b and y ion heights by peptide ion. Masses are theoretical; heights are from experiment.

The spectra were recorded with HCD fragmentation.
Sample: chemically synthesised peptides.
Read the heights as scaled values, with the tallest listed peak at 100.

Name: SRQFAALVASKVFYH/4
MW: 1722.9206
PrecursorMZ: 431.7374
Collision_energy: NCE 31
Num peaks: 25
156.077 100 y1
186.603 1 b3(2+)
244.140 15 b2
260.137 2 b4(2+)
295.656 8 b5(2+)
319.140 20 y2
331.174 2 b6(2+)
347.190 8 y5(2+)
372.199 45 b3
390.706 16 y6(2+)
426.224 47 y7(2+)
466.208 20 y3
475.758 45 y8(2+)
519.267 59 b4
532.300 15 y9(2+)
565.277 24 y4
567.819 17 y10(2+)
590.305 34 b5
603.338 3 y11(2+)
661.342 43 b6
693.372 8 y5
774.426 11 b7
780.404 19 y6
851.441 29 y7
950.509 9 y8

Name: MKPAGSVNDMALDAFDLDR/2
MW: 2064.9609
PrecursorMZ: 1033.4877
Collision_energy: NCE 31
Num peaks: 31
175.119 27 y1
260.143 8 b2
290.146 4 y2
357.195 1 b3
403.230 29 y3
485.254 2 b5
518.257 10 y4
572.286 2 b6
641.293 16 y11(2+)
665.325 9 y5
671.354 3 b7
736.362 50 y6
785.397 2 b8
851.389 28 y7
900.424 5 b9
903.920 100 y17(2+)
964.473 25 y8
967.967 13 y18(2+)
1031.465 1 b10
1035.510 38 y9
1102.502 2 b11
1166.551 37 y10
1281.578 19 y11
1330.613 4 b13
1395.621 43 y12
1494.689 15 y13
1581.721 11 y14
1638.743 24 y15
1709.780 12 y16
1806.833 23 y17
1891.856 1 b18

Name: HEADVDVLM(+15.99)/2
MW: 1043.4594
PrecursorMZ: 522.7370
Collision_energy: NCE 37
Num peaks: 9
166.053 100 y1
267.109 33 b2
279.137 26 y2
338.146 6 b3
453.173 18 b4
552.241 15 b5
667.268 71 b6
766.337 24 b7
879.421 2 b8

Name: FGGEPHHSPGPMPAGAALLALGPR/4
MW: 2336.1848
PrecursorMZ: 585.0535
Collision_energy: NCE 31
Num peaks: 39
175.119 9 y1
205.097 2 b2
221.642 2 y4(2+)
257.161 1 y5(2+)
262.119 2 b3
272.172 9 y2
313.703 3 y6(2+)
329.193 75 y3
391.161 4 b4
411.182 1 b12(3+)
442.277 60 y4
443.533 1 b13(3+)
467.212 2 b14(3+)
486.219 4 b15(3+)
502.223 7 b10(2+)
509.898 3 b16(3+)
513.314 97 y5
533.577 2 b17(3+)
550.749 5 b11(2+)
553.838 2 y12(2+)
616.269 31 b12(2+)
625.273 1 b6
626.398 58 y6
664.796 3 b13(2+)
700.314 10 b14(2+)
728.825 38 b15(2+)
739.482 17 y7
762.332 3 b7
764.344 66 b16(2+)
799.862 100 b17(2+)
810.520 7 y8
849.364 5 b8
856.404 32 b18(2+)
912.946 5 b19(2+)
938.578 4 y10
948.465 4 b20(2+)
1003.438 2 b10
1106.668 1 y12
1231.531 11 b12

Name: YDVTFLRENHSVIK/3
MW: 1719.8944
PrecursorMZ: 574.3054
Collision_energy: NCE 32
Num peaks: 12
147.113 20 y1
260.197 28 y2
279.098 60 b2
359.265 5 y3
378.166 3 b3
446.297 7 y4
548.317 10 y9(2+)
621.851 29 y10(2+)
672.375 91 y11(2+)
681.826 3 b11(2+)
721.909 96 y12(2+)
779.423 100 y13(2+)

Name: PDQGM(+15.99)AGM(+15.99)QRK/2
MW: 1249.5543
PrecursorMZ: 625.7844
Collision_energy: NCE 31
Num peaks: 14
147.113 10 y1
213.087 38 b2
341.146 45 b3
398.167 11 b4
431.272 9 y3
519.745 100 y9(2+)
577.258 49 y10(2+)
616.240 6 b6
635.329 29 y5
706.366 30 y6
853.402 10 y7
910.423 34 y8
1038.482 13 y9
1153.509 11 y10

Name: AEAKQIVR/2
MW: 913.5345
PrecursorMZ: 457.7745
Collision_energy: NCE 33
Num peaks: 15
175.119 35 y1
201.087 48 b2
272.124 4 b3
274.187 11 y2
322.216 15 y5(2+)
357.735 31 y6(2+)
387.271 30 y3
422.256 8 y7(2+)
515.330 100 y4
528.278 6 b5
641.362 3 b6
643.425 38 y5
714.462 78 y6
740.430 1 b7
843.505 7 y7

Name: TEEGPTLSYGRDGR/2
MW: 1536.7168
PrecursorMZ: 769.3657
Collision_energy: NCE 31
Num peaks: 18
175.119 6 y1
231.098 14 b2
232.140 100 y2
347.167 4 y3
360.140 4 b3
417.162 3 b4
462.238 4 y8(2+)
560.290 2 y5
561.289 10 y10(2+)
589.799 73 y11(2+)
654.321 48 y12(2+)
718.842 6 y13(2+)
723.353 3 y6
810.385 7 y7
1121.570 2 y10
1191.564 2 b11
1306.591 51 b12
1363.612 3 b13

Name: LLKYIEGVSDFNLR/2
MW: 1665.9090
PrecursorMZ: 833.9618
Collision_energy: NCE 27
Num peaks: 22
175.119 7 y1
227.175 9 b2
288.203 2 y2
355.270 18 b3
402.246 2 y3
518.334 48 b4
549.314 15 y4
631.418 24 b5
664.341 6 y5
720.878 100 y12(2+)
751.373 35 y6
760.460 19 b6
777.420 15 y13(2+)
817.482 2 b7
850.442 12 y7
907.463 67 y8
916.550 10 b8
1036.506 71 y9
1118.609 3 b10
1149.590 65 y10
1312.653 76 y11
1440.748 7 y12

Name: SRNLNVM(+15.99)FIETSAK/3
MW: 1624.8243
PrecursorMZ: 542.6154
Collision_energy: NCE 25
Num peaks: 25
147.113 5 y1
218.150 2 y2
244.140 1 b2
293.159 15 b5(2+)
305.182 5 y3
324.682 4 y6(2+)
342.693 24 b6(2+)
358.183 3 b3
398.216 6 y7(2+)
406.230 13 y4
416.211 26 b7(2+)
471.267 9 b4
471.734 23 y8(2+)
489.745 9 b8(2+)
535.272 54 y5
546.287 2 b9(2+)
578.289 1 y10(2+)
585.310 69 b5
648.356 48 y6
684.379 58 b6
795.425 100 y7
831.414 19 b7
942.460 26 y8
978.483 9 b8
1041.529 3 y9

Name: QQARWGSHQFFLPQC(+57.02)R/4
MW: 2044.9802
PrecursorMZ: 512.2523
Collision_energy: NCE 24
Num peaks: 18
175.119 2 y1
280.634 35 y4(2+)
335.150 2 y2
337.176 2 y5(2+)
360.509 3 b9(3+)
409.532 9 b10(3+)
458.555 7 b11(3+)
463.208 9 y3
496.249 4 b12(3+)
540.260 10 b9(2+)
560.261 100 y4
597.295 2 y14(3+)
613.794 19 b10(2+)
673.345 17 y5
687.329 41 b11(2+)
743.871 13 b12(2+)
820.413 7 y6
967.482 2 y7

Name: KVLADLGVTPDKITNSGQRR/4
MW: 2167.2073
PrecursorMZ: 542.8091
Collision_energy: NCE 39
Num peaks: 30
175.119 31 y1
228.171 5 b2
341.255 2 b3
359.191 2 y6(2+)
409.715 10 y7(2+)
412.292 3 b4
413.243 2 b12(3+)
424.565 20 y11(3+)
458.248 9 y12(3+)
466.257 19 y8(2+)
510.278 6 y14(3+)
516.300 1 y4
527.319 15 b5
530.305 86 y9(2+)
555.314 2 b11(2+)
586.315 4 y16(3+)
587.818 29 y10(2+)
603.332 3 y5
636.344 100 y11(2+)
686.868 27 y12(2+)
697.424 21 b7
717.375 2 y6
736.402 9 y13(2+)
764.913 36 y14(2+)
796.493 7 b8
818.423 4 y7
821.455 11 y15(2+)
878.969 9 y16(2+)
914.487 18 y17(2+)
931.507 2 y8

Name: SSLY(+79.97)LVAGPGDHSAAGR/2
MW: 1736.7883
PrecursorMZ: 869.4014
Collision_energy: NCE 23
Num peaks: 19
175.119 5 y1
232.140 13 y2
303.178 4 y3
461.247 4 y5
531.185 24 b4
598.306 13 y6
644.269 29 b5
725.827 18 y14(2+)
743.338 32 b6
782.369 9 y15(2+)
814.375 32 b7
867.407 51 y9
871.396 18 b8
924.428 100 y10
995.465 83 y11
1094.534 27 y12
1207.618 10 y13
1277.556 8 b12
1506.662 3 b15

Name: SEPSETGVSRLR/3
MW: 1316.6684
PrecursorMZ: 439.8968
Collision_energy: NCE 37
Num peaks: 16
175.119 22 y1
217.082 27 b2
288.203 5 y2
314.135 4 b3
344.217 5 y6(2+)
394.741 32 y7(2+)
444.304 1 y3
459.262 20 y8(2+)
502.778 100 y9(2+)
531.336 6 y4
551.304 61 y10(2+)
630.405 2 y5
687.426 6 y6
788.474 7 y7
917.516 2 y8
1004.548 5 y9